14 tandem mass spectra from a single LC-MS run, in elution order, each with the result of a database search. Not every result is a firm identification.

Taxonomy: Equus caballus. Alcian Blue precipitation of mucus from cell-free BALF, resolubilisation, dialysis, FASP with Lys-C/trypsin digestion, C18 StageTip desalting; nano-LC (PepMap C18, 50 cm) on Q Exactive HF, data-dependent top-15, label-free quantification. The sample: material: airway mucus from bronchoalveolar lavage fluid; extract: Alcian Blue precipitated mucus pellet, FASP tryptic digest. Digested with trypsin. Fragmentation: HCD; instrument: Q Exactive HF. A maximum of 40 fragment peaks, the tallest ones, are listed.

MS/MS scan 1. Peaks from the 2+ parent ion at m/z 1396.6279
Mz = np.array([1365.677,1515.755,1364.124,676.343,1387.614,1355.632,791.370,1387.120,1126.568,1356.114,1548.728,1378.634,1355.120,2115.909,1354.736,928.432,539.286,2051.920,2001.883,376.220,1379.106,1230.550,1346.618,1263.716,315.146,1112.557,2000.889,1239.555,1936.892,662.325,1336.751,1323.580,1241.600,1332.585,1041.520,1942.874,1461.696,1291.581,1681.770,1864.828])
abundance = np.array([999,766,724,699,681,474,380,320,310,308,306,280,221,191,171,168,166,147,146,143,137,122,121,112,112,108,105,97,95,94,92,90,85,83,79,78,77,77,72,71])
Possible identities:
#1 WQQGTTFTC[Carbamidomethyl]GVM[Oxidation]HEALHN[Deamidated]HYTQK picked at isotope +1, 80%
#2 something else, 20%
Peak annotations: 376.220 y3, 539.286 y4, 676.343 y5, 791.370 y6, 928.432 y7, 1041.520 y8, 1112.557 y9, 1241.600 y10, 1378.634 y11, 1681.770 y14, 1942.874 y16, 315.146 b2, 2000.889 b17, 2115.909 b18, 1461.696 y12-CH4SO, 1230.550 y21-NH3++, 1936.892 b17-CH4SO, 2051.920 b18-CH4SO, 1364.124 precursor-CH4SO++, 1387.120 precursor-H2O++, 1387.614 precursor-NH3++, 2001.883 b17 13C

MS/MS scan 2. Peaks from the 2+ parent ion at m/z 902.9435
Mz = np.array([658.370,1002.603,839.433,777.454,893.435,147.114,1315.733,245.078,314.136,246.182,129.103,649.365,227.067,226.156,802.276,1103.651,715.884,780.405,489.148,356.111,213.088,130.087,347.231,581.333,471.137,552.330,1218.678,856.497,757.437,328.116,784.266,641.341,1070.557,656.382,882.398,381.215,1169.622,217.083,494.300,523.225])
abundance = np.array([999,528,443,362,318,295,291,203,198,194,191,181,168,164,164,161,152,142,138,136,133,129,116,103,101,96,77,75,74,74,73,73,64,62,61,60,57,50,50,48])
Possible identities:
#1 EDEDPDTPKPVSFTVK picked at isotope +1, 99%
Cleavages seen: 12 of 15
Peak annotations: 147.114 y1, 246.182 y2, 347.231 y3, 494.300 y4, 581.333 y5, 777.454 y7, 1002.603 y9, 1103.651 y10, 552.330 y10++, 1218.678 y11, 1315.733 y12, 658.370 y12++, 715.884 y13++, 780.405 y14++, 245.078 b2, 489.148 b4, 802.276 b7, 129.103 y1-H2O, 130.087 y1-NH3, 649.365 y12-H2O++, 227.067 b2-H2O, 356.111 b3-H2O, 471.137 b4-H2O, 784.266 b7-H2O, 217.083 a2, 893.435 precursor-H2O++, 213.088 internal DP, 226.156 internal PK, 314.136 internal PDT, 328.116 internal DPD, 656.382 internal PKPVSF

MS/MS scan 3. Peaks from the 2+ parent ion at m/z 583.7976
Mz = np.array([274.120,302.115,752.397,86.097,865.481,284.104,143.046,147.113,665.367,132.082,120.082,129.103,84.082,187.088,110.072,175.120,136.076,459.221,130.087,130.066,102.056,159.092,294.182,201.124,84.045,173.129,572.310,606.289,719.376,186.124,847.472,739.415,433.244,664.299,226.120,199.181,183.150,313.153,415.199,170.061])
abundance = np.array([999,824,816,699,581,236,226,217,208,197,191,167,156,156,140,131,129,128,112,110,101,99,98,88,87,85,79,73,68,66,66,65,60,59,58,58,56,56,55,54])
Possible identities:
#1 DWLSGK[Carbamidomethyl]EFK, 70%
#2 DWLSGKE[Carbamidomethyl]FK, 5%
#3 something else, 25%
Same sequence; the site is what is uncertain.
Peak annotations (first sequence): 147.113 y1, 294.182 y2, 665.367 y5, 752.397 y6, 865.481 y7, 433.244 y7++, 302.115 b2, 415.199 b3, 129.103 y1-H2O, 130.087 y1-NH3, 847.472 y7-H2O, 284.104 b2-H2O, 274.120 a2, 173.129 internal LS-CO, 201.124 internal LS, 459.221 internal SGK[Carbamidomethyl]E, 84.045 immonium E-H2O, 84.082 immonium K-NH3, 86.097 immonium L/I, 102.056 immonium E, 120.082 immonium F, 159.092 immonium W

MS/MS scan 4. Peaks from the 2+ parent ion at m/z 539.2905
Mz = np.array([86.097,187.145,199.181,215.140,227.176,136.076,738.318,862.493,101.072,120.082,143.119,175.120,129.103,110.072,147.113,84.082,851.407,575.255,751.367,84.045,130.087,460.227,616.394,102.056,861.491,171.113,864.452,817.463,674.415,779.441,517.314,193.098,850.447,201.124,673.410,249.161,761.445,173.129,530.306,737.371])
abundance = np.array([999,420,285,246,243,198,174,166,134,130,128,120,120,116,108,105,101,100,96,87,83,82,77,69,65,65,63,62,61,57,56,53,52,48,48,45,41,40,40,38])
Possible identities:
#1 LLIYN[Deamidated]GNNR, 98%
Cleavages seen: 5 of 8
Peak annotations: 175.120 y1, 460.227 y4, 575.255 y5, 738.318 y6, 851.407 y7, 227.176 b2, 199.181 a2, 86.097 immonium L/I, 136.076 immonium Y

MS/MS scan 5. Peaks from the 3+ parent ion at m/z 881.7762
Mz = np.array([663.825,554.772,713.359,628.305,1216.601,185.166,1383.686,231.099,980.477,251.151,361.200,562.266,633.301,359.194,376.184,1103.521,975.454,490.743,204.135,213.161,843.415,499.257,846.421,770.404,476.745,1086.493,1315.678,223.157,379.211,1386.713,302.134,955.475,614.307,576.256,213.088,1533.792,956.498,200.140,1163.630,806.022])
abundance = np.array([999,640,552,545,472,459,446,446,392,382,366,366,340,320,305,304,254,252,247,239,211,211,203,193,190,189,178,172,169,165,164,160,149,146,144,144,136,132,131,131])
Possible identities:
#1 TC[Carbamidomethyl]GTRPGLHQFAVLQENVAWGN[Deamidated]GK picked at isotope +2, 90%
Cleavages seen: 16 of 23
From protein: Fc gamma binding protein (FCGBP, A0A3Q2I7S8)
Protein's organism: Equus caballus
Peak annotations: 204.135 y2, 376.184 y4, 562.266 y5, 633.301 y6, 846.421 y8, 975.454 y9, 1103.521 y10, 1216.601 y11, 1315.678 y12, 1386.713 y13, 1533.792 y14, 956.498 y17++, 576.256 b5, 843.415 b8, 980.477 b9, 490.743 b9++, 554.772 b10++, 628.305 b11++, 663.825 b12++, 713.359 b13++, 955.475 b17++, 302.134 y3-NH3, 1086.493 y10-NH3, 185.166 internal VL-CO, 213.161 internal VL, 223.157 internal LH-CO, 251.151 internal LH, 379.211 internal LHQ

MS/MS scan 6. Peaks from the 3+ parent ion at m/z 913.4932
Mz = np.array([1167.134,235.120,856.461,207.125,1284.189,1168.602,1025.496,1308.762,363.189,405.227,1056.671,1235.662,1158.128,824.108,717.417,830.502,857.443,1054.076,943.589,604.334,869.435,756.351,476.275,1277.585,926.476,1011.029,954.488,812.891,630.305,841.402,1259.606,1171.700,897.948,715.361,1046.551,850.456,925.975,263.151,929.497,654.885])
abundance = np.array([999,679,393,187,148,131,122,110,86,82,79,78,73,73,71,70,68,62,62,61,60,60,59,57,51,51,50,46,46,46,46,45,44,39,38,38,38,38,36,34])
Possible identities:
#1 AVPHPESRPETIDHDLLLLQLSEK picked at isotope +1, 99%
Cleavages seen: 13 of 23
From protein: Complement factor D (A0A3Q2LBP6)
Protein's organism: Equus caballus
Peak annotations: 363.189 y3, 476.275 y4, 604.334 y5, 717.417 y6, 830.502 y7, 943.589 y8, 1056.671 y9, 1171.700 y10, 1308.762 y11, 654.885 y11++, 1054.076 y18++, 1167.134 y20++, 1235.662 y21++, 824.108 y21+++, 1284.189 y22++, 856.461 y22+++, 405.227 b4, 715.361 b13++, 841.402 b15++, 897.948 b16++, 954.488 b17++, 1011.029 b18++, 1158.128 y20-H2O++, 207.125 internal PH-CO, 235.120 internal PH

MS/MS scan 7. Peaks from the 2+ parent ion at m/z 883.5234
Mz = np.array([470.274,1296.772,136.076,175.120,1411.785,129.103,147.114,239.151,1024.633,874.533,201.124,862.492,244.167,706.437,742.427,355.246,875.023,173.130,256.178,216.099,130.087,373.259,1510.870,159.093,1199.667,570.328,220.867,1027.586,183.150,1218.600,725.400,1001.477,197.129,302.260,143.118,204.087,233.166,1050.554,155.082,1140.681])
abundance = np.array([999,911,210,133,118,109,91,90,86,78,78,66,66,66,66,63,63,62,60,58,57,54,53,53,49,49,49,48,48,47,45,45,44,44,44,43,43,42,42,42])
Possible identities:
#1 VRVN[Deamidated]GVLTALPVSVAGGR, 90%
Cleavages seen: 7 of 17
From protein: Fc gamma binding protein (FCGBP, A0A3Q2I7S8)
Protein's organism: Equus caballus
Peak annotations: 175.120 y1, 742.427 y8, 1027.586 y11, 1140.681 y12, 1296.772 y14, 1411.785 y15, 1510.870 y16, 256.178 b2, 355.246 b3, 470.274 b4, 1024.633 b10, 725.400 y8-NH3, 239.151 b2-NH3, 875.023 precursor-NH3++, 197.129 internal PV

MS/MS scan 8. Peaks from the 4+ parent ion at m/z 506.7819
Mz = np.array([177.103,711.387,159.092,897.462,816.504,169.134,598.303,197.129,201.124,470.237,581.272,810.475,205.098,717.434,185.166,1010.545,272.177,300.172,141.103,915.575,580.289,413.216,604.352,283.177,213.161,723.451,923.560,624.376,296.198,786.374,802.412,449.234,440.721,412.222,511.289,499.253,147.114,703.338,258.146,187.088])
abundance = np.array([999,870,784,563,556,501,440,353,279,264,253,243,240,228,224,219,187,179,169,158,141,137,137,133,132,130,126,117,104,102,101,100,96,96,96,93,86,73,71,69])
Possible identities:
#1 GFSPK[Carbamidomethyl]EVLVLWLQGHEK, 65%
#2 something else, 35%
Peak annotations: 147.114 y1, 413.216 y3, 470.237 y4, 711.387 y6, 897.462 y7, 449.234 y7++, 1010.545 y8, 205.098 b2, 703.338 b6, 802.412 b7, 258.146 y2-H2O, 580.289 y5-H2O, 581.272 y5-NH3, 440.721 y7-NH3++, 187.088 b2-H2O, 177.103 a2, 185.166 internal VL-CO, 213.161 internal VL, 272.177 internal LW-CO, 283.177 internal PK[Carbamidomethyl], 300.172 internal LW, 412.222 internal PK[Carbamidomethyl]E, 499.253 internal SPK[Carbamidomethyl]E, 511.289 internal PK[Carbamidomethyl]EV, 624.376 internal PK[Carbamidomethyl]EVL, 159.092 immonium W

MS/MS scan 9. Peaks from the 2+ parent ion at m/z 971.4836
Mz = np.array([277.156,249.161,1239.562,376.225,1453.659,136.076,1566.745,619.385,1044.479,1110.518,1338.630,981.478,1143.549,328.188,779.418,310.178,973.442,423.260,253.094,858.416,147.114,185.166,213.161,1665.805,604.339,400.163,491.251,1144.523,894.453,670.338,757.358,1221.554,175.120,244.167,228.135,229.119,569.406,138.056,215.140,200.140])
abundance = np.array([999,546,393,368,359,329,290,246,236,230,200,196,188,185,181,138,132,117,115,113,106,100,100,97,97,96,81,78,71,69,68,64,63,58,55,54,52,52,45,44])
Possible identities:
#1 YLVLDVEESDC[Carbamidomethyl]PVLYK, 99%
Cleavages seen: 12 of 15
From protein: Histidine-rich glycoprotein (hrg, A0A915VF08)
Protein's organism: Equus caballus
Peak annotations: 147.114 y1, 310.178 y2, 423.260 y3, 619.385 y5, 779.418 y6, 981.478 y8, 1110.518 y9, 1239.562 y10, 1338.630 y11, 1453.659 y12, 1566.745 y13, 1665.805 y14, 277.156 b2, 376.225 b3, 604.339 b5, 1221.554 y10-H2O, 249.161 a2, 185.166 internal LV-CO, 213.161 internal LV, 229.119 internal LD, 328.188 internal VLD, 136.076 immonium Y

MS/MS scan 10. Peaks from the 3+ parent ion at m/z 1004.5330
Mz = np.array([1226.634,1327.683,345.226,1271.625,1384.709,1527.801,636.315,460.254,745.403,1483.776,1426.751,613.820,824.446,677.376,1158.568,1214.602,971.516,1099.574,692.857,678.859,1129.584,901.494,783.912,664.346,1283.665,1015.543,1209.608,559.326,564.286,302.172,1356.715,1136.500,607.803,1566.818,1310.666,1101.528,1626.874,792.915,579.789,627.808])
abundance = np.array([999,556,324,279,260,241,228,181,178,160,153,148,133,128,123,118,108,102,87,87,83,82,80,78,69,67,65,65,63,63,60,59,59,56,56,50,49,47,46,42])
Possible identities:
#1 AVGQAHIFFQDGLVTVTPNNGVWVN[Deamidated]GLR picked at isotope +1, 90%
Cleavages seen: 18 of 27
From protein: Fc gamma binding protein (FCGBP, A0A3Q2I7S8)
Protein's organism: Equus caballus
Peak annotations: 345.226 y3, 460.254 y4, 559.326 y5, 745.403 y6, 901.494 y8, 1015.543 y9, 1129.584 y10, 1226.634 y11, 613.820 y11++, 1327.683 y12, 664.346 y12++, 1426.751 y13, 1527.801 y14, 1626.874 y15, 677.376 b7, 824.446 b8, 971.516 b9, 1099.574 b10, 1214.602 b11, 607.803 b11++, 1271.625 b12, 636.315 b12++, 1384.709 b13, 692.857 b13++, 1483.776 b14, 792.915 b15++, 1209.608 y11-NH3, 1310.666 y12-NH3, 1283.665 y23-H2O++, 627.808 b12-NH3++, 1566.818 b15-H2O, 783.912 b15-H2O++, 1356.715 a13, 302.172 internal TVT

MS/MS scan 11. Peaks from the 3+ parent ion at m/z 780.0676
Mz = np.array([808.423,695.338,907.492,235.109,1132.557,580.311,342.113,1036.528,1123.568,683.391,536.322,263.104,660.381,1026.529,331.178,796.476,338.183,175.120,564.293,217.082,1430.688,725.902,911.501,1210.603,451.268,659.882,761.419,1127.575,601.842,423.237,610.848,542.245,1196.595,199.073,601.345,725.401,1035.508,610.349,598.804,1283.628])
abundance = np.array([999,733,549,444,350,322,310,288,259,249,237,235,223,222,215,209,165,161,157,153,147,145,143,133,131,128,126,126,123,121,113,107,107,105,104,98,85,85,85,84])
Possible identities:
#1 SVVHLFIDDTSSEVLDELYR picked at isotope +1, 99%
Cleavages seen: 16 of 19
From protein: Tumor necrosis factor alpha-induced protein 8-like protein 2 (TNFAIP8L2, F7DLW1)
Protein's organism: Equus caballus
Peak annotations: 175.120 y1, 338.183 y2, 451.268 y3, 580.311 y4, 695.338 y5, 808.423 y6, 907.492 y7, 1036.528 y8, 1123.568 y9, 1210.603 y10, 423.237 b4, 536.322 b5, 683.391 b6, 796.476 b7, 911.501 b8, 1026.529 b9, 1127.575 b10, 564.293 b10++, 1430.688 b13, 1196.595 b11-H2O, 598.804 b11-H2O++, 1283.628 b12-H2O, 199.073 internal DT-H2O, 217.082 internal DT

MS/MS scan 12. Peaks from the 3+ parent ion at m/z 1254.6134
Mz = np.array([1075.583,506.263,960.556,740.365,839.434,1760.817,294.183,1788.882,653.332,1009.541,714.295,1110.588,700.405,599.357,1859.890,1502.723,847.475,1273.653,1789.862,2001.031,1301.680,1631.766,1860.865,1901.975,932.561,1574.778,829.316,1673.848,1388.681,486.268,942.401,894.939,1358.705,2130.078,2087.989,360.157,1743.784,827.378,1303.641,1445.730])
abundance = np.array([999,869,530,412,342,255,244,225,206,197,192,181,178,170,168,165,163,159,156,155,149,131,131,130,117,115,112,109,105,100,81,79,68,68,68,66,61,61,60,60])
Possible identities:
#1 RETVLTFIDPEGSEVDIVEENDYTGIVSFPDFK picked at isotope +1, 99%
Cleavages seen: 25 of 32
From protein: Complement C5 (C5, A0A9L0RMF3)
Protein's organism: Equus caballus
Peak annotations: 294.183 y2, 506.263 y4, 653.332 y5, 740.365 y6, 839.434 y7, 1009.541 y9, 1110.588 y10, 1273.653 y11, 1388.681 y12, 1502.723 y13, 1631.766 y14, 1760.817 y15, 1859.890 y16, 2087.989 y18, 486.268 b4, 599.357 b5, 700.405 b6, 847.475 b7, 960.556 b8, 1075.583 b9, 1301.680 b11, 1358.705 b12, 1445.730 b13, 1574.778 b14, 1673.848 b15, 1788.882 b16, 894.939 b16++, 1901.975 b17, 2001.031 b18, 2130.078 b19, 1743.784 y15-NH3, 932.561 a8, 360.157 internal FPD

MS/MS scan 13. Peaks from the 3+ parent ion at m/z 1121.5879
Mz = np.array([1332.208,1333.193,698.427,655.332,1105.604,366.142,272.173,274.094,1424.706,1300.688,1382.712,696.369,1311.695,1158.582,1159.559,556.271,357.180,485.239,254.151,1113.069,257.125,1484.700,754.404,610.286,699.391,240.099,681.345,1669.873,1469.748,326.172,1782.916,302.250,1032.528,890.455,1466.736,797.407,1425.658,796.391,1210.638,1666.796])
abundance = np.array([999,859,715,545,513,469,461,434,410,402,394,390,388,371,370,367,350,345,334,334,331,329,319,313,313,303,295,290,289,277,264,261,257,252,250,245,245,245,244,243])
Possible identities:
#1 VEQQLTPEVLQEWLDELTETLLVVHM[Oxidation]PR picked at isotope +1, 90%
Cleavages seen: 11 of 27
From protein: Antithrombin-III (SERPINC1, A0A9L0S3J2)
Protein's organism: Equus caballus
Peak annotations: 272.173 y2, 556.271 y4, 655.332 y5, 754.404 y6, 1210.638 y10, 1311.695 y11, 1113.069 y18++, 1332.208 y22++, 1382.712 y23++, 357.180 b3, 485.239 b4, 681.345 b6-H2O, 326.172 internal PEV

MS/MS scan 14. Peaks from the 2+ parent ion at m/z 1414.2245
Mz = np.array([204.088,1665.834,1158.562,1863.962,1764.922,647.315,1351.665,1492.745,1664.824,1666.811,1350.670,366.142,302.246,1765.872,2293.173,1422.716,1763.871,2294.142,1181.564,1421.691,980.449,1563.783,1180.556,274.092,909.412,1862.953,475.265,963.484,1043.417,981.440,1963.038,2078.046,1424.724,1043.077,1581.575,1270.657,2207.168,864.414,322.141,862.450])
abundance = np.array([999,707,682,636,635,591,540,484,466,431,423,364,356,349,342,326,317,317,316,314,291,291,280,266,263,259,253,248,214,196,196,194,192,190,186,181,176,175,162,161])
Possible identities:
#1 LSAYVSGADVVVTAAAGLSLAFDGDSNVR picked at isotope +2, 90%
Cleavages seen: 12 of 28
From protein: Fc gamma binding protein (FCGBP, A0A3Q2I7S8)
Protein's organism: Equus caballus
Peak annotations: 475.265 y4, 647.315 y6, 909.412 y8, 980.449 y9, 1180.556 y11, 1350.670 y13, 1421.691 y14, 1492.745 y15, 1563.783 y16, 1664.824 y17, 1862.953 y19, 864.414 b9, 963.484 b10, 322.141 internal SAY, 1181.564 y11 13C, 1351.665 y13 13C, 1665.834 y17 13C, 1863.962 y19 13C